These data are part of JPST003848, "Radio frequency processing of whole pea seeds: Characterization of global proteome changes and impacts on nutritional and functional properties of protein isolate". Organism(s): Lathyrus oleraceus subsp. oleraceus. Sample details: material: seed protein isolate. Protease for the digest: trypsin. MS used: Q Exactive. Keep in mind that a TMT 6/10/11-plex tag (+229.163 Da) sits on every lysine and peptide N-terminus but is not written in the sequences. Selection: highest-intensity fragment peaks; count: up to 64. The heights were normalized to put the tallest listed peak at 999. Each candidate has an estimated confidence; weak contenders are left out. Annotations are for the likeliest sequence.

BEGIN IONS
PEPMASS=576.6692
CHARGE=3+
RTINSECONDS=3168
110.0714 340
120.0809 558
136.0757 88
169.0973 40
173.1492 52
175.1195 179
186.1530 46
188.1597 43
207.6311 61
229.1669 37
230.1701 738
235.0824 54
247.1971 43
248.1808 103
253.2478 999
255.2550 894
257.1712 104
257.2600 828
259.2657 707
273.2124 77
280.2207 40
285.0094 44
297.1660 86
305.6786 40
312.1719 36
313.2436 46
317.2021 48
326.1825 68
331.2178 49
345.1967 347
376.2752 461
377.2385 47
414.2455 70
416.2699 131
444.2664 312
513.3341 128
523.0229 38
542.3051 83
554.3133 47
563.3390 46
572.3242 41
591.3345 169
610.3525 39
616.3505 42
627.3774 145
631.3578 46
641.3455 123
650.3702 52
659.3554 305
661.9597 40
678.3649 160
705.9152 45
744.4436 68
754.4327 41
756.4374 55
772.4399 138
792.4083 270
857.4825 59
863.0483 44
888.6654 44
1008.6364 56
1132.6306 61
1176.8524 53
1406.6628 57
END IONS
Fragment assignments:
mz,ion
175.1195,y1+ +R
414.2455,y4+ +APA
542.3051,y5+ +Q
756.4374,y7+ +TI
857.4825,y8+ +T
317.2021,b1+ +S
572.3242,b4+ +PAS
659.3554,b5+ +S
772.4399,b6+ +L
326.1825,y3-NH3+
554.3133,b4-H2O+
641.3455,b5-H2O+
754.4327,b6-H2O+
631.3578,a5+
744.4436,a6+
230.1701,cleaved tag
Rank 1: SPASSLVTTIQAPAR (prob. 90%)
PTMs: only the fixed ones; Precursor error: +4.5 ppm; Explained intensity: 20%; Bond coverage: 9 of 14; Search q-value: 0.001; Source protein: Large ribosomal subunit protein uL10c (KIW84_040229, A0A9D4X4R9); Residues: 199-213